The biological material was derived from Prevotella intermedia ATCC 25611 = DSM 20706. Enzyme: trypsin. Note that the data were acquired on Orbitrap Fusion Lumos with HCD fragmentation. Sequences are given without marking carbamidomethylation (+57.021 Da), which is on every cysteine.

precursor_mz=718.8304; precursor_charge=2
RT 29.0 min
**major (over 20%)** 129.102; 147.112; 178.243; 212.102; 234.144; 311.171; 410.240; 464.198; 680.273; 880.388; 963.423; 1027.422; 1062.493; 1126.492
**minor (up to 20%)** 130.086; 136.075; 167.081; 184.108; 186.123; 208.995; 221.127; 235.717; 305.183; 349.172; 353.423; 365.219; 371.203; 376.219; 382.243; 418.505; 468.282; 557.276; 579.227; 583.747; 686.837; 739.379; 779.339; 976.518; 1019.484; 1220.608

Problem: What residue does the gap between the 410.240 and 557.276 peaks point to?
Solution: The gap amounts to 147.036; the matching residue is methionine (M) with oxidation at residue mass 147.035.

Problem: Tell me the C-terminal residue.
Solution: K (lysine).

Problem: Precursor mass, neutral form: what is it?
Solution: 1435.646 Da; that is (m/z − 1.00728) times 2.

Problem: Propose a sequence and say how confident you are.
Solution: PNVVM(ox)TVTDDDSK (secure)

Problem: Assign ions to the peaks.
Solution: y1 +K at 147.112, y2 +S at 234.144, y3 +D at 349.172, y4 +D at 464.198, y5 +D at 579.227, y6 +T at 680.273, y7 +V at 779.339, y8 +T at 880.388, y9 +M(ox) at 1027.422, y10 +V at 1126.492, b2 +PN at 212.102, b3 +V at 311.171, b4 +V at 410.240, b5 +M(ox) at 557.276, y1-H2O at 129.102, y1-NH3 at 130.086, y9-CH4SO at 963.423, y10-CH4SO at 1062.493, b7-H2O at 739.379, a2 at 184.108, a4 at 382.243, parent-CH4SO++ at 686.837

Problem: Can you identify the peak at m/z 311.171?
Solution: What appears at m/z 311.171 is b3, namely the first 3 residues (PNV), charge 1+.

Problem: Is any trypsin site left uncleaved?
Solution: No site was missed.